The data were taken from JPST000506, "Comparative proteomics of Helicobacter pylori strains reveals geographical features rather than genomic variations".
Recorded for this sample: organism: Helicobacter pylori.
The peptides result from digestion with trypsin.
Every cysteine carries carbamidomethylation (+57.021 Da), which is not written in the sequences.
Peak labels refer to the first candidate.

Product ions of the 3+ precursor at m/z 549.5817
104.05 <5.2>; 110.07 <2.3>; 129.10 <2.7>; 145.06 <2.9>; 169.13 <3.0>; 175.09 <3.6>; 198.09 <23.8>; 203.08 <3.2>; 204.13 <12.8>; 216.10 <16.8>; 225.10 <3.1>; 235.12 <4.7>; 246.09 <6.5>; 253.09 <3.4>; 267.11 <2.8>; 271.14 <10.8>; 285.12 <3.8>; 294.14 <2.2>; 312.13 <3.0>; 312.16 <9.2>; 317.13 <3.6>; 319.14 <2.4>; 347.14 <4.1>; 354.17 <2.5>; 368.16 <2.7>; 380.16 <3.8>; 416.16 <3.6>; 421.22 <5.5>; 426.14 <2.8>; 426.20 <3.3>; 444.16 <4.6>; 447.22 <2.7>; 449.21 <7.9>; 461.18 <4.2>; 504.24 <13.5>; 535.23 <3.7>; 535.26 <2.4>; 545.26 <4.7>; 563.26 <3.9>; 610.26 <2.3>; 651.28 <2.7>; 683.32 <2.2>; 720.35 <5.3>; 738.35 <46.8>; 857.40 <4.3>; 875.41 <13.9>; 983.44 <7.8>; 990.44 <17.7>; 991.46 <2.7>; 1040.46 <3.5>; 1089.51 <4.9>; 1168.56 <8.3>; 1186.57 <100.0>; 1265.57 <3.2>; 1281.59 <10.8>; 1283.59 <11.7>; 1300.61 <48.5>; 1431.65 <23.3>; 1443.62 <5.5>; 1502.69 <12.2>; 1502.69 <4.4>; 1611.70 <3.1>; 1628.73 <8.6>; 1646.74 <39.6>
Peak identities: 1186.57 y12, 1300.61 y13, 738.35 y8, 1646.74 p, 198.09 b3-H2O, 1431.65 y14, 990.44 y10, 216.10 b3, 875.41 y9, 504.24 y6, 204.13 y2, 1502.69 y15, 1283.59 y13-NH3, 312.16 int(PVD), 1168.56 y12-H2O, 449.21 int(PVDH), 246.09 int(MN), 1443.62 b15, 720.35 y8-H2O, 104.05 imm M, 1089.51 y11, 545.26 y11++, 444.16 b5-NH3, 857.40 y9-H2O, 461.18 b5, 347.14 b4, 563.26 b11-H2O++, 535.23 int(PHGGGE), 317.13 int(AMN), 253.09 int(DH), 426.20 int(NPVD), 145.06 b2, 447.22 y5, 129.10 y1-H2O, 319.14 a4, 110.07 imm H
Call: GSAMNPVDHPHGGGEGK
Probability correct: 0.99
PTMs: none
Error: -2.1 ppm
Intensity explained: 81%
Bond coverage: 11 of 16
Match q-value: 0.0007
Measured neutral mass: 1645.723 Da
Stretches of unproven order: G1-S2, P10-H11, G13-E15, G16-K17